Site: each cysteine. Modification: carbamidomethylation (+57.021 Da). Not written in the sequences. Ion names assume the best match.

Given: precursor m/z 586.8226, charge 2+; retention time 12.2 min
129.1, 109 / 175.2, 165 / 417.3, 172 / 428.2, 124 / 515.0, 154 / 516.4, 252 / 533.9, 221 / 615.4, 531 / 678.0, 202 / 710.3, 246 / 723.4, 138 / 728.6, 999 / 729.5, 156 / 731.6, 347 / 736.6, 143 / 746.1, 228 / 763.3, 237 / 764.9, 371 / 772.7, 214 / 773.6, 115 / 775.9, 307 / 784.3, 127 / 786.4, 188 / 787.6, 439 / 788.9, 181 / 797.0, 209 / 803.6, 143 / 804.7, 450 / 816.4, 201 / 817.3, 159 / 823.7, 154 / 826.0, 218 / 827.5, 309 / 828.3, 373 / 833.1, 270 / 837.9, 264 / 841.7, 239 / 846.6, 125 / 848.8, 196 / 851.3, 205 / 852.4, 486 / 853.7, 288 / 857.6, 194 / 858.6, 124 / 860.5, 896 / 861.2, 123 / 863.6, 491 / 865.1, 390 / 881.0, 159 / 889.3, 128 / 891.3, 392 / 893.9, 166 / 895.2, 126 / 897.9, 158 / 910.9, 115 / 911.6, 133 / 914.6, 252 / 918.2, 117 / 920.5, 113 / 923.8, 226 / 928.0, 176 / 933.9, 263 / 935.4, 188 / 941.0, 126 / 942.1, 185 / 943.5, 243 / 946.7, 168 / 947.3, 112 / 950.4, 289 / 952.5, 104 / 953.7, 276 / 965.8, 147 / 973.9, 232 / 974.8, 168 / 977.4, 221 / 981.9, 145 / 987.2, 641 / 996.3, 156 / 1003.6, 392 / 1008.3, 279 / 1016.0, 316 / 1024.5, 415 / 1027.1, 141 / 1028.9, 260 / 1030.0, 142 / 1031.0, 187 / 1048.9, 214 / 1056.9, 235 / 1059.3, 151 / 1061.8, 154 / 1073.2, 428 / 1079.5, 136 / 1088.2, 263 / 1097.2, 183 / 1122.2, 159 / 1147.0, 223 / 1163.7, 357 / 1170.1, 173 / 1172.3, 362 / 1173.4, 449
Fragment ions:
y1+ 175.2
y3+ 417.3
y4+ 516.4
y5+ 615.4
y6+ 728.6
y7+ 857.6
y8+ 914.6
y9++ 515.0
b5-NH3+ 428.2
b9-H2O+ 852.4
y6+ isotope 729.5
y7+ isotope 858.6
Proposed peptides:
* SGNGEIVVNKR (prob. 0.90)
Chemical formula: C48H85N17O17 | Monoisotopic mass: 1171.6309 Da | Mass error: -0.2 ppm | Backbone bonds with an ion: 8 of 10 | Protein match: Small ribosomal subunit protein uS9 (rpsI, P57470) | Protein positions: 23-33

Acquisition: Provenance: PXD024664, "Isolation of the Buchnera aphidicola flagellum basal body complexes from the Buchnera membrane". Organism(s): Buchnera aphidicola str. APS (Acyrthosiphon pisum). Sample details: strain: APS (symbiont of Acyrthosiphon pisum); material: Buchnera cells isolated from pea aphids; host: Acyrthosiphon pisum line LSR1, 4th instar. Protease: trypsin. The instrument in this experiment was Orbitrap Fusion. Fragment m/z values are accurate only to about 0.5.